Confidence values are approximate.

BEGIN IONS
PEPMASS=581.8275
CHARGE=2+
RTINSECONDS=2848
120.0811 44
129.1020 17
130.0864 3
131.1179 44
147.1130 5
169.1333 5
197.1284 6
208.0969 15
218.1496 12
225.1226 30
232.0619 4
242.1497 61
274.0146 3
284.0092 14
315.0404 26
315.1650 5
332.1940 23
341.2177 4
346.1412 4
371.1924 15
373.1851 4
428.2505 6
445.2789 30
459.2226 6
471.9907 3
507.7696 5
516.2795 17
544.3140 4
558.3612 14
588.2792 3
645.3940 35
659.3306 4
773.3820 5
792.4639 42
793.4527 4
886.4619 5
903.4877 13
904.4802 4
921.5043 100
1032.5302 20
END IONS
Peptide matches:
1. LQEFSILNAK, almost certain
PTMs: none | Elemental formula: C53H87N13O16 | Calculated mass: 1161.6394 Da | Explained intensity: 75% | Source protein: Forkhead box protein J1 (FOXJ1, Q92949) | Residues: 39-48 | Species: Homo sapiens
Peak labels: 120.08 imm(F), 129.10 y1-H2O, 130.09 y1-NH3, 147.11 y1, 218.15 y2, 225.12 b2-NH3, 242.15 b2, 315.17 y3-NH3, 332.19 y3, 341.22 internal ILN, 371.19 b3, 428.25 y4-NH3, 445.28 y4, 516.28 y9-H2O²⁺, 558.36 y5, 645.39 y6, 792.46 y7, 903.49 y8-H2O, 904.48 y8-NH3, 921.50 y8, 1032.53 y9-NH3

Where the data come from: Species of origin: Homo sapiens. These are HCD spectra.